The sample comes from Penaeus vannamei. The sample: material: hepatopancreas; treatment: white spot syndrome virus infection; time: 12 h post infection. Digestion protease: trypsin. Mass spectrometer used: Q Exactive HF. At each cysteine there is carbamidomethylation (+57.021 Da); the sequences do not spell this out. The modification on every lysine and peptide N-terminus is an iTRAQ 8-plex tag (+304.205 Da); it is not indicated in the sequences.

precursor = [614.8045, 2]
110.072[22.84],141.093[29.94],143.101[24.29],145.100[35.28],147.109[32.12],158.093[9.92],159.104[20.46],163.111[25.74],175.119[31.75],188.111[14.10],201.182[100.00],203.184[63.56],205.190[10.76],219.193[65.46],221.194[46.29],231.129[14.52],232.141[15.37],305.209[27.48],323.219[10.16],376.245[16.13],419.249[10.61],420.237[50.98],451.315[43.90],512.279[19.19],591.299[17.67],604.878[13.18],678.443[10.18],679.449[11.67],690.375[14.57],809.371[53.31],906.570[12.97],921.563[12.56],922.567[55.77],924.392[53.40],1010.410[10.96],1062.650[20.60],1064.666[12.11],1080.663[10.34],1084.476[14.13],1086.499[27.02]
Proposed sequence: DGNVFCGR
Match confidence: firm, 99%
Mods: only the fixed ones | Calculated mass: 1227.5973 Da | Mass error: -2.3 ppm | Matched intensity: 18% | Bond coverage: 5 of 7 | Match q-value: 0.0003 | Measured neutral mass: 1227.594 Da | Residues whose order the peaks leave open: G2-N3, F5-C6
Assigned peaks: 175.119 y1, 232.141 y2, 809.371 y7, 420.237 b1, 591.299 b3, 690.375 b4, 158.093 y1-NH3